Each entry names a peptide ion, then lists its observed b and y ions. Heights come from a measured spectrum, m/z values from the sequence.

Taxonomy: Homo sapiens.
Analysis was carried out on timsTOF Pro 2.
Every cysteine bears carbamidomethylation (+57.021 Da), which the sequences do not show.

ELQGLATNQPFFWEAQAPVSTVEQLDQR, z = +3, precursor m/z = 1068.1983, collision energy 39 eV
{303.178, 100} = y2
{371.193, 23} = b3
{418.204, 28} = y3
{531.289, 51} = y4
{538.273, 62} = y9++
{541.298, 39} = b5
{612.335, 61} = b6
{636.333, 69} = y11++
{659.347, 58} = y5
{713.383, 34} = b7
{771.400, 77} = y14++
{788.390, 45} = y6
{827.426, 14} = b8
{887.458, 39} = y7
{955.484, 29} = b9
{1075.538, 49} = y9
{1124.555, 47} = y19++
{1174.606, 41} = y10
{1188.585, 40} = y20++
{1271.659, 6} = y11
{1331.648, 34} = y23++
{1342.696, 51} = y12
{1470.755, 48} = y13

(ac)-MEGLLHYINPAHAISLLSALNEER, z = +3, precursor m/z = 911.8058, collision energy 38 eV
{303.101, 89} = b2
{304.162, 58} = y2
{360.122, 85} = b3
{473.206, 51} = b4
{547.247, 55} = y4
{586.291, 42} = b5
{660.331, 63} = y5
{726.894, 64} = y13++
{731.368, 55} = y6
{745.366, 26} = b13++
{801.909, 88} = b14++
{810.939, 95} = y15++
{818.400, 74} = y7
{845.424, 13} = b15++
{867.960, 52} = y16++
{901.967, 60} = b16++
{931.484, 95} = y8
{958.509, 51} = b17++
{999.497, 25} = b8
{1006.034, 74} = y18++
{1044.568, 71} = y9
{1074.563, 95} = y19++
{1094.085, 100} = b20++
{1113.540, 39} = b9
{1131.105, 54} = y20++
{1131.600, 63} = y10
{1244.684, 52} = y11
{1281.630, 58} = b11
{1452.781, 54} = y13

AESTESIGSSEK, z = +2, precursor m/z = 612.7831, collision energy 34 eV
{507.241, 100} = y5
{620.325, 52} = y6
{707.357, 45} = y7
{836.400, 77} = y8
{937.447, 10} = y9
{1024.479, 67} = y10

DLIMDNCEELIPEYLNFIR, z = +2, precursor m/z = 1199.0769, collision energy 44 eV
{435.271, 51} = y3
{549.314, 57} = y4
{662.398, 68} = y5
{1051.557, 100} = y8
{1120.429, 100} = b9
{1164.641, 42} = y9
{1233.513, 29} = b10
{1277.725, 15} = y10

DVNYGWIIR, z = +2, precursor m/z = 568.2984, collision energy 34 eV
{288.203, 21} = y2
{329.146, 46} = b3
{401.287, 43} = y3
{492.209, 14} = b4
{549.230, 28} = b5
{587.366, 35} = y4
{644.388, 51} = y5
{807.451, 100} = y6
{921.494, 50} = y7

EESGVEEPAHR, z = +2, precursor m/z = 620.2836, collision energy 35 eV
{312.178, 65} = y2
{346.124, 52} = b3
{383.215, 55} = y3
{403.146, 72} = b4
{480.268, 64} = y4
{609.310, 100} = y5
{631.257, 81} = b6
{837.421, 68} = y7

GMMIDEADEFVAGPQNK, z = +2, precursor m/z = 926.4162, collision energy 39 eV
{320.110, 62} = b3
{433.194, 69} = b4
{486.267, 100} = y4
{543.289, 91} = y5
{548.221, 29} = b5
{614.326, 78} = y6
{677.263, 40} = b6
{713.394, 69} = y7
{748.300, 9} = b7
{860.462, 54} = y8
{863.327, 9} = b8
{989.505, 54} = y9
{992.370, 37} = b9
{1104.532, 89} = y10
{1139.438, 46} = b10
{1175.569, 35} = y11
{1238.507, 8} = b11
{1304.612, 46} = y12
{1309.544, 57} = b12
{1366.565, 48} = b13
{1419.639, 8} = y13
{1532.723, 68} = y14

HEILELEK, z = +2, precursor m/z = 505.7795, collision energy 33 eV
{267.109, 76} = b2
{380.193, 83} = b3
{389.239, 79} = y3
{493.277, 87} = b4
{518.282, 100} = y4
{622.320, 53} = b5
{735.404, 69} = b6
{864.446, 46} = b7

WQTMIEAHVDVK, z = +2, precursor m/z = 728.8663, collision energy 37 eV
{246.181, 80} = y2
{315.145, 87} = b2
{361.208, 91} = y3
{416.193, 51} = b3
{547.233, 59} = b4
{597.336, 100} = y5
{668.373, 79} = y6
{797.415, 36} = y7
{910.499, 61} = y8
{1041.540, 25} = y9
{1096.524, 63} = b9
{1142.587, 26} = y10
{1211.551, 22} = b10
{1270.646, 48} = y11

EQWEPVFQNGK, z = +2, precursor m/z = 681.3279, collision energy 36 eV
{258.108, 46} = b2
{318.177, 4} = y3
{444.188, 17} = b3
{446.236, 37} = y4
{573.230, 9} = b4
{593.304, 27} = y5
{670.283, 29} = b5
{692.373, 32} = y6
{769.352, 38} = b6
{789.425, 100} = y7
{918.468, 18} = y8
{1104.547, 20} = y9

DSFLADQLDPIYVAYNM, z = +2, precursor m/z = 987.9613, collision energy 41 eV
{264.101, 72} = y2
{350.135, 96} = b3
{463.219, 54} = b4
{498.202, 33} = y4
{534.256, 58} = b5
{649.283, 23} = b6
{760.333, 16} = y6
{777.341, 38} = b7
{873.417, 55} = y7
{890.425, 100} = b8
{970.470, 44} = y8
{1005.452, 36} = b9
{1085.497, 30} = y9
{1215.589, 40} = b11
{1548.758, 43} = b14

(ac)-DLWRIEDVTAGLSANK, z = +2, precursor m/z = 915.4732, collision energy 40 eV
{419.225, 100} = y4
{532.309, 88} = y5
{589.330, 81} = y6
{726.393, 86} = b5
{761.415, 100} = y8
{970.463, 12} = b7
{975.511, 83} = y10
{1069.531, 56} = b8
{1298.638, 47} = b11
{1498.754, 41} = b13

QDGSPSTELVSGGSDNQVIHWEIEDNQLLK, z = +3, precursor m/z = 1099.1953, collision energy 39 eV
{373.281, 10} = y3
{388.146, 58} = b4
{712.862, 55} = y11++
{730.409, 34} = y6
{802.321, 13} = b8
{915.405, 21} = b9
{939.989, 100} = y15++
{1014.474, 54} = b10
{1098.004, 86} = b21++
{1101.506, 73} = b11
{1101.579, 64} = y9
{1141.556, 72} = y20++
{1191.090, 48} = y21++
{1247.632, 87} = y22++
{1312.154, 38} = y23++
{1417.608, 37} = b15
{1424.717, 63} = y11